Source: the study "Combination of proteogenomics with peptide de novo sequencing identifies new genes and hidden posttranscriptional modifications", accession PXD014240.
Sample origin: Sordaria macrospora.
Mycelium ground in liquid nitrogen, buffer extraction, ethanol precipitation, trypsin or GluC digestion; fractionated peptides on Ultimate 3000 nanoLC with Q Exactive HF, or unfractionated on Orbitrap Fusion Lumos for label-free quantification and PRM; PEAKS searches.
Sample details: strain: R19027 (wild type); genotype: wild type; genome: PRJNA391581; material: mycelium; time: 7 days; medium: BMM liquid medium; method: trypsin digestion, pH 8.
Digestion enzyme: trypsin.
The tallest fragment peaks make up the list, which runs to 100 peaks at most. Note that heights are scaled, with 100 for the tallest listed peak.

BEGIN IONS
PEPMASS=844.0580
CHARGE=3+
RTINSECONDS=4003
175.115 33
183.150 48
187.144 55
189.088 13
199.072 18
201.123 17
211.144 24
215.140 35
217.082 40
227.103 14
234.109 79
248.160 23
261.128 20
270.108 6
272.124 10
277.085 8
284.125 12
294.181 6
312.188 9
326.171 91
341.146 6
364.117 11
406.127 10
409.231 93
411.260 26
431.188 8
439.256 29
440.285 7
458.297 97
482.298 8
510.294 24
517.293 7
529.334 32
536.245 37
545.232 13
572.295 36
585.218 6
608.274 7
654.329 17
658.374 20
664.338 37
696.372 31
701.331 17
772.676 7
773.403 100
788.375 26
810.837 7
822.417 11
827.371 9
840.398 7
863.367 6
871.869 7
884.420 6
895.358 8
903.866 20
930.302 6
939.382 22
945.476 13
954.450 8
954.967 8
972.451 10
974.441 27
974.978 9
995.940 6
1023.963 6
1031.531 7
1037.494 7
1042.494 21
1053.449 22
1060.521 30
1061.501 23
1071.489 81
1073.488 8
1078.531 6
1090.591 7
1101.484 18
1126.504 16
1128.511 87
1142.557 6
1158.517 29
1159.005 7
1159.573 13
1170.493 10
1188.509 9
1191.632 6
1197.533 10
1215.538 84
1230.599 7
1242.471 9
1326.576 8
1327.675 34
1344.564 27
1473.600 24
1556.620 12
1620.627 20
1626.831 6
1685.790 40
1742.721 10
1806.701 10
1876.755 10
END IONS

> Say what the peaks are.
187.14,a2
215.14,b2
284.13,int GPE
294.18,b3-H2O
312.19,b3
326.17,int PLD
341.15,int GPEG
406.13,int M[Oxidation]EE
409.23,y3
439.26,int PLDI
510.29,int PLDIA
536.25,y9^2
572.30,y4
608.27,y11^2
696.37,int PLDIAW
701.33,y5
772.68,y20^3
788.38,y6
810.84,y14^2
827.37,y7-H2O
871.87,y15-CH4SO^2
895.36,y15-NH3^2
903.87,y15^2
939.38,y16^2
974.44,y8
995.94,y17^2
1053.45,y18^2
1071.49,y9
1101.48,y19-NH3^2
1128.51,y10
1158.52,y20^2
1197.53,y11-H2O
1215.54,y11
1326.58,y12-H2O
1344.56,y12
1473.60,y13
1620.63,y14
1685.79,b15

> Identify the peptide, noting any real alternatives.
#1 ITPLDIAWM[Oxidation]EESGPEGSEYPHR (prob. 0.99)